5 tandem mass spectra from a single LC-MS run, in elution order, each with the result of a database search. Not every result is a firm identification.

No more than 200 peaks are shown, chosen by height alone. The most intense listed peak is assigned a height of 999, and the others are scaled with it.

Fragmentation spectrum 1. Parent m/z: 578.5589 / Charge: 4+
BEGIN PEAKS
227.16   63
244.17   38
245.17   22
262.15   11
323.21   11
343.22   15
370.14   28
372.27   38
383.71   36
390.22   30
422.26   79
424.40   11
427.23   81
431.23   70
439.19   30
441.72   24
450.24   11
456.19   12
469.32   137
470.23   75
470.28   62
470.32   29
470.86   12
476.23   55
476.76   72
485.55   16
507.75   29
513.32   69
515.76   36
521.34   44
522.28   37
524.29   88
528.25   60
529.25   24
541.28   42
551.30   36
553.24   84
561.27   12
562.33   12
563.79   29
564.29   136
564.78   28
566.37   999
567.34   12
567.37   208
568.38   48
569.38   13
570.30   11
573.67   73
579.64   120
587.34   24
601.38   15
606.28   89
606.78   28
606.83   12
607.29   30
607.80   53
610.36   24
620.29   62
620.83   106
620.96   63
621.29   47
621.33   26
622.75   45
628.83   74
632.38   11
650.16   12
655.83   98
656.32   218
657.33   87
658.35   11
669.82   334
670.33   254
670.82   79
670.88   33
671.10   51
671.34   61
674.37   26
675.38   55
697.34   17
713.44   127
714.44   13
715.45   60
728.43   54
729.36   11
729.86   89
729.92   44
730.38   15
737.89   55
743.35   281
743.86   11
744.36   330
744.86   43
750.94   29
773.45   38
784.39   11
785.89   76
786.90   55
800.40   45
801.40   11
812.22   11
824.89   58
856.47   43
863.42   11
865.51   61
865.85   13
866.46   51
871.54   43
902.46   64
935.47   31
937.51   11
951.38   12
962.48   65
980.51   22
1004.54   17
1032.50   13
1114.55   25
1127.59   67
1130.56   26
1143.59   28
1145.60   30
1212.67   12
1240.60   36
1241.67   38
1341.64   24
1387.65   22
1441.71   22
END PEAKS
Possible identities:
1. C[+39.9949]SKPPC[+57.0215]VSRPSVFIFPPKPK | less likely, 35%
Neutral mass: 2310.206 Da
Fragment annotation: 244.17 y2, 469.32 y4, 566.37 y5, 713.44 y6, 456.19 b4, 620.29 b11++, 669.82 b12++, 743.35 b13++, 323.21 KPP internal, 431.23 PSVF internal, 470.28 FPPK internal, 470.32 y4 isotope, 567.37 y5 isotope, 568.38 y5 2nd isotope, 569.38 y5 3rd isotope, 714.44 y6 isotope, 743.86 b13++ isotope

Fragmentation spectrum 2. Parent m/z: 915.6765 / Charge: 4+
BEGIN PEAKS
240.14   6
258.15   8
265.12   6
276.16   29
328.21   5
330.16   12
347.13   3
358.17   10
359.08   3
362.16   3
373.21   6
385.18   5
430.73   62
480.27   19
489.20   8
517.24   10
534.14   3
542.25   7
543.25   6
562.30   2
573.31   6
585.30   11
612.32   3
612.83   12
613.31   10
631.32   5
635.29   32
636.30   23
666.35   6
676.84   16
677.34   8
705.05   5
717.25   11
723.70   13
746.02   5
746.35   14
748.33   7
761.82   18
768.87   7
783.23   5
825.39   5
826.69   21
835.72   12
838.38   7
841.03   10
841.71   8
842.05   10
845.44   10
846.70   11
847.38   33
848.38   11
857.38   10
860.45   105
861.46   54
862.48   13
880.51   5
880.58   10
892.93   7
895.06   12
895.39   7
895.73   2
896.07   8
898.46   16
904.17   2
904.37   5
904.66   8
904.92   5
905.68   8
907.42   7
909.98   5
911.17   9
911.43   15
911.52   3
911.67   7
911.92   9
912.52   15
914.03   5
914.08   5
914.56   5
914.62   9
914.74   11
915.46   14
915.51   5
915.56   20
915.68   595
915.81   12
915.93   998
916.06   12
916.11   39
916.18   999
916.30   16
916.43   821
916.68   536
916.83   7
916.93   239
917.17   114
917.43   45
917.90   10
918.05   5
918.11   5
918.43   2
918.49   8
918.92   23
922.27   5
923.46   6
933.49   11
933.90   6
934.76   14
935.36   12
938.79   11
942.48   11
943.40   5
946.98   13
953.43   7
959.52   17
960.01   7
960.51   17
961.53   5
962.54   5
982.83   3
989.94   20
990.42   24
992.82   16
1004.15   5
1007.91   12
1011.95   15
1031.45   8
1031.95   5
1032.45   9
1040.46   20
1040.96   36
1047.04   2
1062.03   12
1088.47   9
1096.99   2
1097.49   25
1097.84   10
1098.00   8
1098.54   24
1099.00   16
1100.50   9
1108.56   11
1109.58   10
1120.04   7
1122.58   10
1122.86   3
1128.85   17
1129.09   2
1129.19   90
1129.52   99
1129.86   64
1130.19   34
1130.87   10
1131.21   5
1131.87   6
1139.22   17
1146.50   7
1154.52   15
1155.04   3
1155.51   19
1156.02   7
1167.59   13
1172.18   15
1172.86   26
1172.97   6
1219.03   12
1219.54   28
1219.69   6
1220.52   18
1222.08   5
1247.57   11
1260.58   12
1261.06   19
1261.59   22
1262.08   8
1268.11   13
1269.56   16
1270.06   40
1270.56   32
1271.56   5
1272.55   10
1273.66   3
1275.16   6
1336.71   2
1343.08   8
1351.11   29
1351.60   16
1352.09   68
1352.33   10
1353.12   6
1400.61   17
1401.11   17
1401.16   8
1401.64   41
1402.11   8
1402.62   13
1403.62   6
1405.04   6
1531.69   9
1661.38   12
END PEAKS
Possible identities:
1. C[+39.9949]C[+57.0215]TESLVNRRPC[+57.0215]FSDLTLDETYVPKPFDEK | less likely, 30%
Neutral mass: 3658.677 Da
Fragment annotation: 276.16 y2, 635.29 y5, 860.45 y7, 430.73 y7++, 959.52 y8, 480.27 y8++, 1122.58 y9, 612.32 y10++, 676.84 y11++, 534.14 b4, 989.94 b16++, 1040.46 b17++, 1096.99 b18++, 1154.52 b19++, 1219.03 b20++, 1269.56 b21++, 846.70 b21+++, 1351.11 b22++, 1400.61 b23++, 1128.85 b28+++, 258.15 y2-H2O, 942.48 y8-NH3, 946.98 y16-NH3++, 1031.45 b17-H2O++, 1088.47 b18-NH3++, 1261.06 b21-NH3++, 911.17 parent-H2O++++, 911.43 parent-NH3++++, 915.68 parent++++, 636.30 y5 isotope, 677.34 y11++ isotope, 861.46 y7 isotope, 911.67 parent-NH3++++ isotope, 911.92 parent-NH3++++ 2nd isotope, 915.93 parent++++ isotope, 916.18 parent++++ 2nd isotope, 916.43 parent++++ 3rd isotope, 1031.95 b17-H2O++ isotope, 1032.45 b17-H2O++ 2nd isotope, 1040.96 b17++ isotope, 1219.54 b20++ isotope, 1270.06 b21++ isotope, 1270.56 b21++ 2nd isotope, 1351.60 b22++ isotope, 1401.11 b23++ isotope

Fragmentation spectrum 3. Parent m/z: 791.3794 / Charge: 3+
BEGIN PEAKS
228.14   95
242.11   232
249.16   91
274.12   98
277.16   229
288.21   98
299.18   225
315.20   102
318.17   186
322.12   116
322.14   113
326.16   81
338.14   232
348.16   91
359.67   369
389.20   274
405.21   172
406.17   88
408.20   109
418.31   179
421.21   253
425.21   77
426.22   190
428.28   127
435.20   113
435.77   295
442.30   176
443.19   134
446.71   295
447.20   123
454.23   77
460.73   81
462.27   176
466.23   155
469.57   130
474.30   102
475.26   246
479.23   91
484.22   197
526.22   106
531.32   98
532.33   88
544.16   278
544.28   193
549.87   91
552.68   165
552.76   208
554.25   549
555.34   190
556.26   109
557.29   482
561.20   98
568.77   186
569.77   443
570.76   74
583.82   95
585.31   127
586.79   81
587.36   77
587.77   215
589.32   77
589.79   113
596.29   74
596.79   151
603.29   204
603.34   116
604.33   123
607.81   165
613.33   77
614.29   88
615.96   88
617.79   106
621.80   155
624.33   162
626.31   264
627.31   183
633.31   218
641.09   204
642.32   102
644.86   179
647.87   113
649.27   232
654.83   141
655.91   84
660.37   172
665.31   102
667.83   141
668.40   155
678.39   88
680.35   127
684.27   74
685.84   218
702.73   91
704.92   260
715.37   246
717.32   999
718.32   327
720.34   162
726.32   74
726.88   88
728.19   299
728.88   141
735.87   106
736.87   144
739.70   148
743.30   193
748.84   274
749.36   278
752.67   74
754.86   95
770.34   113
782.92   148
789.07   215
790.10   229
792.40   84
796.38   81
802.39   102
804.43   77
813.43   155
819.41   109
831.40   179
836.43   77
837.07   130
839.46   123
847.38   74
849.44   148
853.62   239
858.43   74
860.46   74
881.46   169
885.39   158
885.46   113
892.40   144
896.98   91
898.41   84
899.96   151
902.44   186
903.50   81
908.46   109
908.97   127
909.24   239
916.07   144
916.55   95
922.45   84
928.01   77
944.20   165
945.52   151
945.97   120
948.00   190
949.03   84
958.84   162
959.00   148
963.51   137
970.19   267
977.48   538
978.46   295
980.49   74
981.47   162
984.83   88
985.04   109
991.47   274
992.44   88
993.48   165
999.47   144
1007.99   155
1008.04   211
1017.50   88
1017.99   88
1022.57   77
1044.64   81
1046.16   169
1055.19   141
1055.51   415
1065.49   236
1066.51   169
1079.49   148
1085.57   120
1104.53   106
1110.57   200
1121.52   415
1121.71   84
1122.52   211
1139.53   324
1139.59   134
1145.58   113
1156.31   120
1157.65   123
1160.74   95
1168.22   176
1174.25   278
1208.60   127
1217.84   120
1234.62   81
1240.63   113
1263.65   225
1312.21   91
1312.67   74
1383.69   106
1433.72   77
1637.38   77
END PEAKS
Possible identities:
1. [+43.0058]-NYQEAKDVFLGSFLYEYSR | less likely, 30%
2. NYQEAK[+43.0058]DVFLGSFLYEYSR | less likely, 5%
The doubt is over which residue is modified.
Neutral mass: 2371.116 Da
Fragment annotation for the leading candidate: 425.21 y3, 554.25 y4, 717.32 y5, 977.48 y7, 1121.52 y9, 1234.62 y10, 649.27 b5, 892.40 b7, 569.77 b9++, 626.31 b10++, 654.83 b11++, 552.76 y9-NH3++, 1017.50 y17-H2O++, 1017.99 y17-NH3++, 561.20 b4-NH3, 617.79 b10-NH3++, 819.41 b14-H2O++, 718.32 y5 isotope, 1122.52 y9 isotope

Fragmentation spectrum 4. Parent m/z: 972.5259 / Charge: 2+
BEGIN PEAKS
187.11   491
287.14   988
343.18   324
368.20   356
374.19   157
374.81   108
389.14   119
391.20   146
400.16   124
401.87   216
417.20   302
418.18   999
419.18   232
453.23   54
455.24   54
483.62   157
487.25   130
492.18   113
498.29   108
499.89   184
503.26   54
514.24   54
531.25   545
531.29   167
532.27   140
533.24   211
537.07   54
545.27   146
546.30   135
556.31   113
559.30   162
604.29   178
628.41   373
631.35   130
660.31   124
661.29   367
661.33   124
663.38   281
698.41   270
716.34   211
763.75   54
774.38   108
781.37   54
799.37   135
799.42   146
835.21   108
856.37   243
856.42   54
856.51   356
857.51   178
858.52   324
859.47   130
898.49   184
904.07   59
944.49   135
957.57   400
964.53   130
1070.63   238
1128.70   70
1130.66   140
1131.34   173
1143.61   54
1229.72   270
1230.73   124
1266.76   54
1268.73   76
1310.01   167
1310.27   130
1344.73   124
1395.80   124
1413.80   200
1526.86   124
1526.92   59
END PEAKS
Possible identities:
1. [+43.0058]-SVGMIAGGTGITPMLQVIR | about even, 40%
Neutral mass: 1943.037 Da
Fragment annotation: 628.41 y5, 856.51 y7, 957.57 y8, 1070.63 y9, 1413.80 y14, 1526.86 y15, 287.14 b3, 418.18 b4, 531.25 b5, 716.34 b8, 498.29 y4-NH3, 1268.73 y12-NH3, 663.38 y13-NH3++, 1395.80 y14-H2O, 898.49 y18-H2O++, 400.16 b4-H2O, 799.37 b9-H2O, 419.18 b4 isotope, 857.51 y7 isotope

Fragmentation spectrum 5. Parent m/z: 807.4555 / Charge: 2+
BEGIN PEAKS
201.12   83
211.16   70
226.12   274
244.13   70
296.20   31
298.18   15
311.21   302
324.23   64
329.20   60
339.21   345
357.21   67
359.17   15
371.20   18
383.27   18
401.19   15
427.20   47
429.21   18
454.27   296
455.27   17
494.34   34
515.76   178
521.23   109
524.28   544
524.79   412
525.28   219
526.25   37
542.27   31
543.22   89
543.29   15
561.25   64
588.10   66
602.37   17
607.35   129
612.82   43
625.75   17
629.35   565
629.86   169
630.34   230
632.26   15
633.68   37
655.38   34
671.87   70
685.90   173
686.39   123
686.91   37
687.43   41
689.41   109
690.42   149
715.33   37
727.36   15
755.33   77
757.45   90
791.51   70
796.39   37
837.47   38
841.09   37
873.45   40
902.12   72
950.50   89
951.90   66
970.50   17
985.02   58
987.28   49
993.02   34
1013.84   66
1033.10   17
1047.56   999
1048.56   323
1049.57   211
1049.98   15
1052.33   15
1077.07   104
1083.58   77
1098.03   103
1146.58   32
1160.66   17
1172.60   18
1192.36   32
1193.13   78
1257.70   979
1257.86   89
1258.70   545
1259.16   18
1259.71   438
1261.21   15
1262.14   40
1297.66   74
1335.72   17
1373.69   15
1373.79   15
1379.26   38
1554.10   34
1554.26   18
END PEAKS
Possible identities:
1. [+43.0058]-ISLPLPNFSSLNLR | highly likely, 85%
Neutral mass: 1612.896 Da
Fragment annotation: 602.37 y5, 689.41 y6, 950.50 y8, 1047.56 y9, 524.28 y9++, 1160.66 y10, 1257.70 y11, 629.35 y11++, 685.90 y12++, 244.13 b2, 357.21 b3, 454.27 b4, 226.12 b2-H2O, 339.21 b3-H2O, 201.12 SL internal, 298.18 SLP internal, 324.23 LPL internal, 359.17 PNF internal, 455.27 b4 isotope, 524.79 y9++ isotope, 686.39 y12++ isotope, 1048.56 y9 isotope, 1049.57 y9 2nd isotope, 1258.70 y11 isotope

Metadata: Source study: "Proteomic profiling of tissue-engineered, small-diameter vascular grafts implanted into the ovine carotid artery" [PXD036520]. Origin (species): Ovis aries. Proteomic profiling of biodegradable small-diameter tissue-engineered vascular grafts explanted from the sheep carotid artery after long-term implantation, to find molecular signatures of graft remodelling or failure. Grafts are compared with intact contralateral carotid arteries from the same animals. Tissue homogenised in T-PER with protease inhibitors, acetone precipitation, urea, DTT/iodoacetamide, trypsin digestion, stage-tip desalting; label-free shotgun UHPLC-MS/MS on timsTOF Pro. Cleavage enzyme: trypsin. The instrument was timsTOF Pro.